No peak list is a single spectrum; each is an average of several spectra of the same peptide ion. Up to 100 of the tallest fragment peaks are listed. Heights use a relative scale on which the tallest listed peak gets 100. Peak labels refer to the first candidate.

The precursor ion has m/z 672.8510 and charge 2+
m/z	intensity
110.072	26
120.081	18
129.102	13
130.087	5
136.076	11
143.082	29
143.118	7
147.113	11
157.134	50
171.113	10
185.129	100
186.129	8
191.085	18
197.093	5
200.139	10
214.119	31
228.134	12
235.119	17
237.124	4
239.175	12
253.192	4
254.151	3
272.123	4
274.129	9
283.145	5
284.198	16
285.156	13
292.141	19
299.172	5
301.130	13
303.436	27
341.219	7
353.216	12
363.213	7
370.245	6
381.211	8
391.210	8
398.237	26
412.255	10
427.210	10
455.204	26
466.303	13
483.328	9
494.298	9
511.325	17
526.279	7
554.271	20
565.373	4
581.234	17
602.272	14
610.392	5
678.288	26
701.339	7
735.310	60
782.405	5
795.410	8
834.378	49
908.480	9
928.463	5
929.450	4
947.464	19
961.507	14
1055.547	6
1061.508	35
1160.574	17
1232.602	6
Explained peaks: y4+ (581.23), y5+ +P (678.29), y6+ +G (735.31), y7+ +V (834.38), y8+ +L (947.46), y9+ +N (1061.51), y10+ +V (1160.57), b2+ +LA (185.13), b3+ +V (284.20), b4+ +N (398.24), b5+ +L (511.33), b6+ +V (610.39), y8-H2O+ (929.45), b4-NH3+ (381.21), b5-NH3+ (494.30), a2+ (157.13), a4+ (370.25), a5+ (483.33), internal AV-CO (143.12), internal AV (171.11), internal NL-CO (200.14), internal VN (214.12), internal NL (228.13), internal PH (235.12), internal VGP (254.15), internal AVN (285.16), internal GPH (292.14), internal HY (301.13), internal VGPH (391.21), internal GPHY (455.20), immonium H (110.07), immonium F (120.08), immonium Y (136.08), b2+ M+1 (186.13)
Candidate: LAVNLVGPHYFD (very strong)
Calculated monoisotopic mass: 1343.6874 Da | Share of listed intensity explained: 69% | Bond coverage: 7 of 11

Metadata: The sample under study is from Escherichia coli. Fragmentation | HCD.